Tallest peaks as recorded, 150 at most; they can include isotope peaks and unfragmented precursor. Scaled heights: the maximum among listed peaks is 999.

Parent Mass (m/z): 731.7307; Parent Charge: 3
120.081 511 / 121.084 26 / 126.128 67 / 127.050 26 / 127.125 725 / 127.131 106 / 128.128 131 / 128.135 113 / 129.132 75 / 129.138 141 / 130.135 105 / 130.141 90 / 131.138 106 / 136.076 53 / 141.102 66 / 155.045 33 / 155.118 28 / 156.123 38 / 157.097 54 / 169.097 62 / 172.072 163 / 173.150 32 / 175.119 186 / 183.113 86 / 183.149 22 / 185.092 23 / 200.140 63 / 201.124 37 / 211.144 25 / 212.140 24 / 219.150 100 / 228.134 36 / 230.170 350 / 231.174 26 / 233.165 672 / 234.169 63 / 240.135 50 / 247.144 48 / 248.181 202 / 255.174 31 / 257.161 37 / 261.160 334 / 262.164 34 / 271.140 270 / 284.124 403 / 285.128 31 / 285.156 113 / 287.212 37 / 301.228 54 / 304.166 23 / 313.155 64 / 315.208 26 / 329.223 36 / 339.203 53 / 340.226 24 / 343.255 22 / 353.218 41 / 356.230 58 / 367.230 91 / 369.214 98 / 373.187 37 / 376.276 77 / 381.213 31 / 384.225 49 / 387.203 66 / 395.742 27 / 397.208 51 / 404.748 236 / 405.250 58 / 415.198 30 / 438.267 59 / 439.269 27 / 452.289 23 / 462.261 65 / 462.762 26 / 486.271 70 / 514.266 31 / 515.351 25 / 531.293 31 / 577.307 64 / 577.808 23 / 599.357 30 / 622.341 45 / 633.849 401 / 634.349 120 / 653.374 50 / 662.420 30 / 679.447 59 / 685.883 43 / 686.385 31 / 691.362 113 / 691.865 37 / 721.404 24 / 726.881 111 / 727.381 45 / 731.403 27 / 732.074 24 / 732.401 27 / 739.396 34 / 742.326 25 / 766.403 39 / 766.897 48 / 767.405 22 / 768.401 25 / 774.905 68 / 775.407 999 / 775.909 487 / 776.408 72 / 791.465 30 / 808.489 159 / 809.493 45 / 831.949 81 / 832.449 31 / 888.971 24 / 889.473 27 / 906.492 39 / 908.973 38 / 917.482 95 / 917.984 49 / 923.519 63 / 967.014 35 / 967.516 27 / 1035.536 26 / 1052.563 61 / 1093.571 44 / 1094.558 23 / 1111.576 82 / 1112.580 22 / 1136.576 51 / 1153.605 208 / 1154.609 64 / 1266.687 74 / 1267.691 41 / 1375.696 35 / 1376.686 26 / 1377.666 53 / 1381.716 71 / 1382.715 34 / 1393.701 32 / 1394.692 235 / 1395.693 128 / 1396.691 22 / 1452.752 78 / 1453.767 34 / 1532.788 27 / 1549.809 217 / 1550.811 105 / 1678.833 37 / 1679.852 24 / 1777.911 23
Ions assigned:
120.08,immonium F
121.08,immonium F+i
126.13,reporter
127.13,reporter
127.13,reporter
128.13,reporter
128.14,reporter
129.13,reporter
129.14,reporter
130.14,reporter
130.14,reporter
131.14,reporter
141.10,int PA-CO
157.10,int VG
169.10,int PA
172.07,int GN
175.12,y1
183.15,int LP-CO
200.14,int NL-CO
211.14,int LP
219.15,int FV-CO
228.13,int NL
230.17,cleaved tag
231.17,cleaved tag+i
233.17,a2
234.17,a2+i
247.14,int FV
261.16,b2
262.16,b2+i
271.14,int VGN
284.12,int PAD
285.13,int PAD+i
285.16,int GNL
304.17,int FVG
340.23,y3^2
384.23,int VGNL
395.74,y4-H2O^2
397.21,int LPAD
404.75,y4^2
405.25,y4^2+i
462.26,y5^2
462.76,y5^2+i
514.27,b5-NH3
515.35,y2-NH3
531.29,b5
577.31,y7^2
577.81,y7^2+i
633.85,y8^2
634.35,y8^2+i
662.42,y3-NH3
679.45,y3
691.36,y9^2
691.87,y9^2+i
726.88,y10^2
727.38,y10^2+i
766.40,y11-H2O^2
766.90,y11-NH3^2
767.41,y11-NH3^2+i
775.41,y11^2
775.91,y11^2+i
776.41,y11^2+2i
791.47,y4-NH3
808.49,y4
809.49,y4+i
831.95,y12^2
832.45,y12^2+i
888.97,y13^2
889.47,y13^2+i
906.49,y5-NH3
908.97,y14-NH3^2
917.48,y14^2
917.98,y14^2+i
923.52,y5
967.01,y15^2
967.52,y15^2+i
1035.54,y6-NH3
1052.56,y6
1136.58,y7-NH3
1153.61,y7
1154.61,y7+i
1266.69,y8
1267.69,y8+i
1381.72,y9
1382.72,y9+i
1452.75,y10
1453.77,y10+i
1532.79,y11-NH3
1549.81,y11
1550.81,y11+i
First choice: LFVGNLPADITEDEFK[TMT6plex]R 99%
Modified residues: a TMT 6/10/11-plex tag on K16 | Chemical formula: C97[13C]4H158N23[15N]O30 | Intensity explained: 78% | Backbone bonds with an ion: 14 of 16 | Protein: Splicing factor, proline- and glutamine-rich (SFPQ, P23246) | Protein's organism: Homo sapiens

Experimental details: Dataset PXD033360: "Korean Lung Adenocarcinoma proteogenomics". The sample derives from Homo sapiens. The peptides result from digestion with trypsin. Spectra from Q Exactive, fragmentation method HCD.